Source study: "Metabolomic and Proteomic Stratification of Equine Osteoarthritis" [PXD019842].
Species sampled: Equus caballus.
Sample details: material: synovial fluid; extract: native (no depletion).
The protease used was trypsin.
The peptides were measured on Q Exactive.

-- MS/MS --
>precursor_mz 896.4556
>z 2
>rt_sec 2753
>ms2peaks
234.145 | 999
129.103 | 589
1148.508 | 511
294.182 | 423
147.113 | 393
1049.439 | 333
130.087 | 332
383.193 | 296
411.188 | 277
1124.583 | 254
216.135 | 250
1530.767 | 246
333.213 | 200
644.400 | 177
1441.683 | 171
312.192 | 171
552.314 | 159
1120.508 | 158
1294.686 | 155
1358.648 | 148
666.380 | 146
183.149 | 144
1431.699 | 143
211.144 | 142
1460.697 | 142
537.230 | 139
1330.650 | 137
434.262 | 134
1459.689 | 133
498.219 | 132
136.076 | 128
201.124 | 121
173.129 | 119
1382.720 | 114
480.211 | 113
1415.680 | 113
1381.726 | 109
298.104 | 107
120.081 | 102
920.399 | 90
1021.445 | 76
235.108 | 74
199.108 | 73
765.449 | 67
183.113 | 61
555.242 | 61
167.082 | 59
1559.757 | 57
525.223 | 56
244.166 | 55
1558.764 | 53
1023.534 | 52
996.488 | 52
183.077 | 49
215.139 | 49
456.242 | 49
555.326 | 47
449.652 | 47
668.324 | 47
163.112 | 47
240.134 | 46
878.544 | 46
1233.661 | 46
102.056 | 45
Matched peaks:
102.06 → imm(E)
129.10 → y1-H2O
130.09 → y1-NH3
147.11 → y1
216.14 → y2-H2O
234.15 → y2
333.21 → y3
1330.65 → b12
1431.70 → a13
1441.68 → b13-H2O
1459.69 → b13
1460.70 → b13 iso1
1530.77 → a14
1558.76 → b14
1559.76 → b14 iso1
Proposed peptides:
  [Carbamidomethyl]-MAQKGDVQKEASEVSK	very low